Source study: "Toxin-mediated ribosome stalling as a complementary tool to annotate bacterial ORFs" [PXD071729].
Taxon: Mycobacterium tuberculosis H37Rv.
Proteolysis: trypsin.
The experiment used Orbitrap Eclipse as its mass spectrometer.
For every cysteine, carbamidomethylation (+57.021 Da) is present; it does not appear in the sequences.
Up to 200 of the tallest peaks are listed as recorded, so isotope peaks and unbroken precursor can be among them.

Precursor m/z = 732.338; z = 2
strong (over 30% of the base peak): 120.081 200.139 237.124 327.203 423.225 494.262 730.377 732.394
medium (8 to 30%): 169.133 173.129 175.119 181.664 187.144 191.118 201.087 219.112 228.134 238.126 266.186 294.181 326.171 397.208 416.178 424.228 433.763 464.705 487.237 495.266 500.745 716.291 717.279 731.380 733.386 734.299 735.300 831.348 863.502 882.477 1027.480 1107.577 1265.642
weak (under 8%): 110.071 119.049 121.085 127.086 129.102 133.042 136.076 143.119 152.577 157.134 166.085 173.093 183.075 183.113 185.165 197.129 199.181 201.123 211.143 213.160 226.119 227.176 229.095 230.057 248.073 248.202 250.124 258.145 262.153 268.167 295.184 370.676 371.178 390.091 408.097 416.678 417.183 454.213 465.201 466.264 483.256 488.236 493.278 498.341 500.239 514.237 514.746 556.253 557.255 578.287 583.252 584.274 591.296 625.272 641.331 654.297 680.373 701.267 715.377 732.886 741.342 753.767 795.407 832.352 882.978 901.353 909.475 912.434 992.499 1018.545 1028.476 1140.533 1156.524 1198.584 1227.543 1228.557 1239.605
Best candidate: NLVCSCPPVEAFA 0.99
Molecular formula: C63H98N16O20S2 | Theoretical neutral mass: 1462.6585 Da | Species: Mycobacterium tuberculosis | Neutral mass: 1462.661 Da
Fragment assignments:
ion	m/z
y2	237.12
y7	730.38
b2	228.13
b3	327.20
b4	487.24
b6	734.30
b7	831.35
b9	1027.48
b10	1156.52
b11	1227.54
y2-H2O	219.11
b5-H2O	556.25
b6-H2O	716.29
b6-NH3	717.28
a2	200.14
internal-PPV	294.18
internal-PVE	326.17
internal-CSC-H2O	390.09
internal-PVEA	397.21
internal-CSC	408.10
internal-PPVE	423.23
internal-CPPV	454.21
internal-PPVEA	494.26
internal-PPVEAF	641.33
F immonium	120.08
C(cam) immonium	133.04
F immonium iso1	121.09
y2 iso1	238.13
internal-PPV iso1	295.18
internal-PPVE iso1	424.23
b4 iso1	488.24
internal-PPVEA iso1	495.27
y7 iso1	731.38
b6 iso1	735.30
b7 iso1	832.35
b9 iso1	1028.48
b11 iso1	1228.56